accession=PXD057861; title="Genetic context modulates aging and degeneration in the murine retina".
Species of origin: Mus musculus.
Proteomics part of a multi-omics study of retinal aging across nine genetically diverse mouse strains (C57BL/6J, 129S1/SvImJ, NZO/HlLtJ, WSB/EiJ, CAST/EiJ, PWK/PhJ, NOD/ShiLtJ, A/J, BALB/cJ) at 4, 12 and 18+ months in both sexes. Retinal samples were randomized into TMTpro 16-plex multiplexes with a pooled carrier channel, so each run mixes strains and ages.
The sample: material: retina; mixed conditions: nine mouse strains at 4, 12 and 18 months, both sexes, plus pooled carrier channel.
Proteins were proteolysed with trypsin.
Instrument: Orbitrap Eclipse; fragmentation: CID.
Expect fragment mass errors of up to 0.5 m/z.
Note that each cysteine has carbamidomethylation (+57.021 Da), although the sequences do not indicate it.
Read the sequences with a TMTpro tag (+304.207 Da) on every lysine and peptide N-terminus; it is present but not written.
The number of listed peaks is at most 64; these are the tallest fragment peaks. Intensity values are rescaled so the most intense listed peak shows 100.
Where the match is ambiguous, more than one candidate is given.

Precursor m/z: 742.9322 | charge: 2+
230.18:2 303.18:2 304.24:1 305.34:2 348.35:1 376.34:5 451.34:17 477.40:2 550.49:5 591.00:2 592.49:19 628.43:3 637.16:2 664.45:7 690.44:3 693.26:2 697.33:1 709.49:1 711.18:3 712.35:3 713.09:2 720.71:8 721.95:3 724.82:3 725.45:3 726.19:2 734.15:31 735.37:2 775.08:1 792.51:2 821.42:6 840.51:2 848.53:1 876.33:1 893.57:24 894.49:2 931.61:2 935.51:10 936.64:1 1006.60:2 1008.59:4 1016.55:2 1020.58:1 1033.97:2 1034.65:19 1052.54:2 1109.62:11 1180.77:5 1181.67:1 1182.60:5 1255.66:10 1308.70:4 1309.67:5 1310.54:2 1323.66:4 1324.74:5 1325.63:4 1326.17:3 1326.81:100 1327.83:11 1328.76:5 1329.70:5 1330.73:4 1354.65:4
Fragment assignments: y1 = 451.34; y2 = 550.49; y3 = 664.45; y4 = 792.51; y5 = 893.57; y6 = 1008.59; y7 = 1109.62; b1 = 376.34; b2 = 477.40; b3 = 592.49; b5 = 821.42; b6 = 935.51; b7 = 1034.65; b7-H2O = 1016.55; parent-H2O(2+) = 734.15; y5 isotope = 894.49; b6 isotope = 936.64
Suggested sequence: ATDTQNVK
Confidence in the match: 0.99
Modifications: only the fixed ones | Elemental formula: C51[13C]14H111N13[15N]4O21 | Monoisotopic mass: 1483.8492 Da | Precursor error: +0.5 ppm | Explained intensity: 41% | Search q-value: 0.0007 | Precursor neutral mass: 1483.850 Da | Specificity: one end was not made by the enzyme